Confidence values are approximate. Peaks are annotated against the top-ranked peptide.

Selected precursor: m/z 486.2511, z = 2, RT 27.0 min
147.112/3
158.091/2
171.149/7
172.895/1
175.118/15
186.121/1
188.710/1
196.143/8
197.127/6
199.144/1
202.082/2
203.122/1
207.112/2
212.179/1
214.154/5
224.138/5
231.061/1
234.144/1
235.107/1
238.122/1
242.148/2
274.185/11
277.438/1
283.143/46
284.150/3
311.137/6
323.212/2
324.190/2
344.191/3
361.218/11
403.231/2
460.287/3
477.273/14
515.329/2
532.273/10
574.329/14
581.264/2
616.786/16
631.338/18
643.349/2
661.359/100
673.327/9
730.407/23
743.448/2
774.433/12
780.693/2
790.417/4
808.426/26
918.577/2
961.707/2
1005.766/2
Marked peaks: y1 = 175.118, y2 = 274.185, y3 = 361.218, y4 = 460.287, y5 = 574.329, y6 = 661.359, y7 = 808.426, b2 = 311.137, y1-17 = 158.091, y3-17 = 344.191, y6-18 = 643.349, y7-18 = 790.417, a2 = 283.143, int(SN) = 202.082, int(FS-28) = 207.112, int(FS) = 235.107
Putative peptide: YFSNVSVR
Certainty: firm, 99%
Elemental formula: C44H66N12O13
Calculated monoisotopic mass: 970.4872 Da
Error: +0.4 ppm
Matched intensity: 59%
Cleavages seen: 7 of 7
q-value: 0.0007
Precursor neutral mass: 970.488 Da
Residues whose order the peaks leave open: none

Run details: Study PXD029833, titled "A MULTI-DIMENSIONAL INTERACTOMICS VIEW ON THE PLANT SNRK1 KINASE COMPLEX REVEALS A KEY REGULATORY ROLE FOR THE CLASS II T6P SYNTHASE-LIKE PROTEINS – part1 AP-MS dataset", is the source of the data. Species sampled: Arabidopsis thaliana. The proteins had been digested by trypsin.